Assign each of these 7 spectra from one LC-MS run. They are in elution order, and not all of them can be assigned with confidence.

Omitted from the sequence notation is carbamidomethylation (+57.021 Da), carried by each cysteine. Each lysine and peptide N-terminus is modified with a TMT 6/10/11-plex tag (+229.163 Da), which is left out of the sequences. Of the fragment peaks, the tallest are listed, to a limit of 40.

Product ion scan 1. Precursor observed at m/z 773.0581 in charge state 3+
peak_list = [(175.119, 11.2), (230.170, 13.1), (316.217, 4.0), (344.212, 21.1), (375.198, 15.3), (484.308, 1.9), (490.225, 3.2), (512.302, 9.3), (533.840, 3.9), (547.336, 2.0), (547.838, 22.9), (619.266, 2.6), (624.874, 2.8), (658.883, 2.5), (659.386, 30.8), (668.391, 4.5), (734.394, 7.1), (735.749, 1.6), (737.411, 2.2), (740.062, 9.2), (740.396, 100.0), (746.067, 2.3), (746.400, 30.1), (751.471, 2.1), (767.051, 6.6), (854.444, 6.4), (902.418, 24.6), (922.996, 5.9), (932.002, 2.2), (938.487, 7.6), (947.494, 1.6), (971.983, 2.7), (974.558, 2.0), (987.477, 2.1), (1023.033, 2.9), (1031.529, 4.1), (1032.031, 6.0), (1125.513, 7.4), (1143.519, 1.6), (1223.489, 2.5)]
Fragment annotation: {"y1": 175.119, "y3": 375.198, "y4": 490.225, "y5": 619.266, "y8": 902.418, "y11": 1223.489, "y16²⁺": 987.477, "b1": 344.212, "b3": 512.302, "b5": 737.411, "b6²⁺": 547.838, "b8²⁺": 624.874, "b14²⁺": 971.983, "y11-H3PO4": 1125.513, "y14-H3PO4²⁺": 854.444, "y16-H3PO4²⁺": 938.487, "b9-H3PO4²⁺": 659.386, "b14-H3PO4²⁺": 922.996, "b16-H3PO4²⁺": 1023.033, "a1": 316.217, "a3": 484.308, "precursor-H3PO4³⁺": 740.396, "precursor-H2O³⁺": 767.051, "cleaved tag": 230.170}
Best hit: NPAPQKPGS(+79.97)PSVEDAER, 0.99
Formula: C90[13C]8H160N25[15N]2O35P; Calculated monoisotopic mass: 2316.1517 Da; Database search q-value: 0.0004; Precursor neutral mass: 2316.152 Da

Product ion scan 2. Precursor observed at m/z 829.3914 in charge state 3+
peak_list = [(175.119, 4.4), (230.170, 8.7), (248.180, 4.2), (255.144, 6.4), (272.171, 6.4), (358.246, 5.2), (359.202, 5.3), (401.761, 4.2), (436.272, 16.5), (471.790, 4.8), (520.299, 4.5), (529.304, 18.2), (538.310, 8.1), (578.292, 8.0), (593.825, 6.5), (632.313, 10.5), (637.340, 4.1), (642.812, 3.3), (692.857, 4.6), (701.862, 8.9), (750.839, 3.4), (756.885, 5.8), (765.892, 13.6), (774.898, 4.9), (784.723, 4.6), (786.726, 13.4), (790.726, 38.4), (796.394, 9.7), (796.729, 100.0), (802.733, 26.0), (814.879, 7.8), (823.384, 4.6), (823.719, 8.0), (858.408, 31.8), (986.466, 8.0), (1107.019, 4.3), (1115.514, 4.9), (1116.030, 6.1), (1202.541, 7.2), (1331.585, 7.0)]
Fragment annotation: {"y1": 175.119, "y2": 272.171, "y3": 359.202, "y5": 632.313, "y7": 858.408, "y8": 986.466, "y9": 1115.514, "y10": 1202.541, "y11": 1331.585, "b2²⁺": 358.246, "b3²⁺": 401.761, "b6²⁺": 578.292, "b7²⁺": 642.812, "b10²⁺": 814.879, "y2-NH3": 255.144, "b4-H3PO4²⁺": 436.272, "b5-H3PO4²⁺": 471.790, "b6-H3PO4²⁺": 529.304, "b7-H3PO4²⁺": 593.825, "b8-H3PO4²⁺": 637.340, "b9-H3PO4²⁺": 701.862, "b10-H3PO4²⁺": 765.892, "precursor-H3PO4³⁺": 796.729, "precursor-H2O³⁺": 823.384, "precursor-NH3³⁺": 823.719, "cleaved tag": 230.170}
Best hit: KQSS(+79.97)ADESEQPESWSPR, 0.95
Formula: C96[13C]8H163N26[15N]2O40P; Calculated monoisotopic mass: 2485.1528 Da; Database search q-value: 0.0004; Precursor neutral mass: 2485.152 Da

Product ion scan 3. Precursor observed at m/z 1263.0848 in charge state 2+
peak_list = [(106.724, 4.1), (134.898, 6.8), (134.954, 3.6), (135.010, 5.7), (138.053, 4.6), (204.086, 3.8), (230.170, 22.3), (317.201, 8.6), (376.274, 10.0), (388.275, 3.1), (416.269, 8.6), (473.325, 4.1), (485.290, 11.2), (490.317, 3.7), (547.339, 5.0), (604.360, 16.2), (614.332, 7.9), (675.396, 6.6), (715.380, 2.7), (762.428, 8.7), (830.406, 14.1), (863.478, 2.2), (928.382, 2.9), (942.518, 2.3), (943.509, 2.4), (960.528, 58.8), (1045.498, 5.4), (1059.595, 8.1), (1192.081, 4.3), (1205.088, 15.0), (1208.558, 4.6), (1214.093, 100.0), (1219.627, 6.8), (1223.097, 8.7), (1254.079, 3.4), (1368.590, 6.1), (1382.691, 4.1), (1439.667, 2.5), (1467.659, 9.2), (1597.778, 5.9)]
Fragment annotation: {"y1": 376.274, "y2": 490.317, "y3": 547.339, "y4": 604.360, "y5": 675.396, "y6": 762.428, "y7": 863.478, "y8": 960.528, "y9": 1059.595, "y10": 1219.627, "y11": 1382.691, "y13": 1597.778, "b1": 317.201, "b2": 416.269, "b6": 928.382, "y8-H2O": 942.518, "y8-NH3": 943.509, "b3-H3PO4": 485.290, "b4-H3PO4": 614.332, "b5-H3PO4": 715.380, "b6-H3PO4": 830.406, "b8-H3PO4": 1045.498, "b9-H3PO4": 1208.558, "b10-H3PO4": 1368.590, "b11-H3PO4": 1467.659, "a2": 388.275, "precursor-H3PO4²⁺": 1214.093, "precursor-H2O²⁺": 1254.079, "cleaved tag": 230.170}
Best hit: SVS(+79.97)ETDTNYCVPTSAGGNK, 0.95
Formula: C96[13C]8H168N25[15N]2O41PS; Calculated monoisotopic mass: 2524.1558 Da; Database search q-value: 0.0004; Precursor neutral mass: 2524.155 Da

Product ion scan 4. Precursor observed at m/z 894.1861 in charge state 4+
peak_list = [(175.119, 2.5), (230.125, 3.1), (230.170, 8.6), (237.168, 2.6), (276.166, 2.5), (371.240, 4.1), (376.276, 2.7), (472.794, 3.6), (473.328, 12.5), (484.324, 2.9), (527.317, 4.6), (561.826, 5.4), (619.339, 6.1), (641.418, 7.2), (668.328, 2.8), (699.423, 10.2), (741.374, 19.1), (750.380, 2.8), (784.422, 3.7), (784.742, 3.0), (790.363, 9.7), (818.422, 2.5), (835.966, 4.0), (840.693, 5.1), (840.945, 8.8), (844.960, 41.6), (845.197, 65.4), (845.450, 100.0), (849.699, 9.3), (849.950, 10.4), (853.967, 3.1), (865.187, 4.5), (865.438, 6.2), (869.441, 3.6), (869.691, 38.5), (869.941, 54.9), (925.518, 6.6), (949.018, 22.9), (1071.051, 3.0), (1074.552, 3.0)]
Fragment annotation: {"y4": 699.423, "y6": 925.518, "y11²⁺": 835.966, "y13²⁺": 949.018, "y15²⁺": 1071.051, "b8-H3PO4²⁺": 527.317, "b10-H3PO4²⁺": 668.328, "b12-H3PO4²⁺": 790.363, "precursor-H3PO4⁴⁺": 869.691, "cleaved tag": 230.170, "precursor-H3PO4⁴⁺+i": 869.941}
Best hit: IVSRS(+79.97)GIES(+79.97)DEDPEAKSETPEPKPE, 0.45; or IVS(+79.97)RSGIES(+79.97)DEDPEAKSETPEPKPE, 0.35; or IVS(+79.97)RS(+79.97)GIESDEDPEAKSETPEPKPE, 0.05
Precursor neutral mass: 3572.715 Da

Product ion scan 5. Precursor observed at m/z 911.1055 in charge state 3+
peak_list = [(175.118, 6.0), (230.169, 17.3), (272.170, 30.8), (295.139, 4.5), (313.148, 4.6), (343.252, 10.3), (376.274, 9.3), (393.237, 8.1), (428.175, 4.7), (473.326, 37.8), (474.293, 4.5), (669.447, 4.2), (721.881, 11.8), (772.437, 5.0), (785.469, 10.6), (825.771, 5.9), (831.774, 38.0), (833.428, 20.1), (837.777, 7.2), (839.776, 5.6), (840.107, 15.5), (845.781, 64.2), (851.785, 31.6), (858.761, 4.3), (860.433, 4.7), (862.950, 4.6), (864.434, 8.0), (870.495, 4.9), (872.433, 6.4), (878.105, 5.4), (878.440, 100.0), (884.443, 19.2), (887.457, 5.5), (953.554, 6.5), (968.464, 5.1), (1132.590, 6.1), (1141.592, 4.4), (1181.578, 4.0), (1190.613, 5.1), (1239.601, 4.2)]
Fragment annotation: {"y1": 175.118, "y2": 272.170, "y7": 968.464, "b1": 343.252, "b2": 474.293, "b5": 860.433, "b12²⁺": 721.881, "y7-H3PO4": 870.495, "b15-H3PO4²⁺": 833.428, "b20-H3PO4²⁺": 1181.578, "precursor-H3PO4³⁺": 878.440, "cleaved tag": 230.169}
Best hit: LMEQEALGGAGRPGS(+79.97)PYRLS(+79.97)PR, 0.85; or something else, 0.15
Formula: C108[13C]4H186N33[15N]O39P2S; Calculated monoisotopic mass: 2730.2917 Da; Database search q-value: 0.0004; Precursor neutral mass: 2730.295 Da

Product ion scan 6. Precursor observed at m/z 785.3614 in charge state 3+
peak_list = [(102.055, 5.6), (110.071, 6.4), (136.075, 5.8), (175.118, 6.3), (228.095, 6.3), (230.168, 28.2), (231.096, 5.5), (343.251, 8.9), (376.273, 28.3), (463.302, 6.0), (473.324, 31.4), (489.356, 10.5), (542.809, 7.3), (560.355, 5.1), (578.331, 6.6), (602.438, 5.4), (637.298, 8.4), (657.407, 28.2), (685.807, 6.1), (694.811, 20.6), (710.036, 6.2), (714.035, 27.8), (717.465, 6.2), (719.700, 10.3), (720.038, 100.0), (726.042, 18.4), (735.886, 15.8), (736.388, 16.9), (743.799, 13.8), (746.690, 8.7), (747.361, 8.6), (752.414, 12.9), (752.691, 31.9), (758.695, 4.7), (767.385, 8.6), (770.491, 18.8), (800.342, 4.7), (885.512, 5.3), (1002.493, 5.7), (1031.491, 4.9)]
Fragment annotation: {"y1": 376.273, "y2": 473.324, "y3": 560.355, "y4": 657.407, "y5": 770.491, "y6": 885.512, "y11²⁺": 767.385, "b1": 343.251, "b11-H3PO4²⁺": 743.799, "b12-H3PO4²⁺": 800.342, "precursor-H3PO4³⁺": 752.691, "cleaved tag": 230.168}
Best hit: LS(+79.97)SGS(+79.97)FRDDDDIPSPK, 0.35; or LSS(+79.97)GS(+79.97)FRDDDDIPSPK, 0.30; or LS(+79.97)S(+79.97)GSFRDDDDIPSPK, 0.30
Precursor neutral mass: 2353.062 Da

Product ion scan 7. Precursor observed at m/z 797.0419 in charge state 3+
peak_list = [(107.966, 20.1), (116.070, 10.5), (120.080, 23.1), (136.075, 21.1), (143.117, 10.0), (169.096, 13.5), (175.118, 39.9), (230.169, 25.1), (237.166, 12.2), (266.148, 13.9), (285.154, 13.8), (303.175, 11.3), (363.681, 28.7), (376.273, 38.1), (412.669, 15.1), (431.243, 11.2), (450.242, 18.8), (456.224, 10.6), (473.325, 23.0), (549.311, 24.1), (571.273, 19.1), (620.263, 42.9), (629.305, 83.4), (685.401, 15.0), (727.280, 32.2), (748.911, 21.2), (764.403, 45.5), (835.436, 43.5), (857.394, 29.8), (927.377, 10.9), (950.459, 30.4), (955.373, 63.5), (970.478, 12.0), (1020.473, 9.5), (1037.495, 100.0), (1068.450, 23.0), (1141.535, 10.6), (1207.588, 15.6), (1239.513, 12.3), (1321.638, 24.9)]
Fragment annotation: {"y1": 175.118, "y2": 303.175, "y3": 450.242, "y4": 549.311, "y6": 764.403, "y7": 835.436, "y8": 950.459, "y9": 1037.495, "y11": 1207.588, "y12": 1321.638, "b2": 431.243, "b4": 727.280, "b6": 955.373, "b7": 1068.450, "b9": 1239.513, "y9-NH3": 1020.473, "b4-H3PO4": 629.305, "b6-H3PO4": 857.394, "b7-H3PO4": 970.478, "b9-H3PO4": 1141.535, "a6": 927.377, "int(ING)": 285.154, "int(PMIN)": 456.224, "F immonium": 120.080, "cleaved tag": 230.169}
Best hit: SNS(+79.97)EPMINGLSDASQVFQR, 0.95
Formula: C94[13C]4H159N27[15N]O37PS; Calculated monoisotopic mass: 2388.0984 Da; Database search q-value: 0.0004; Precursor neutral mass: 2388.104 Da

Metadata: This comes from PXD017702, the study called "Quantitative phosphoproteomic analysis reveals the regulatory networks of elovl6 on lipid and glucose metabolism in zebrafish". The sample is from Danio rerio. Sample details: material: liver; extract: IMAC phosphopeptide enrichment; tmt mix: wild type and elovl6 knockout livers. Digestion was done with trypsin. Instrument and fragmentation method: Q Exactive Plus, HCD.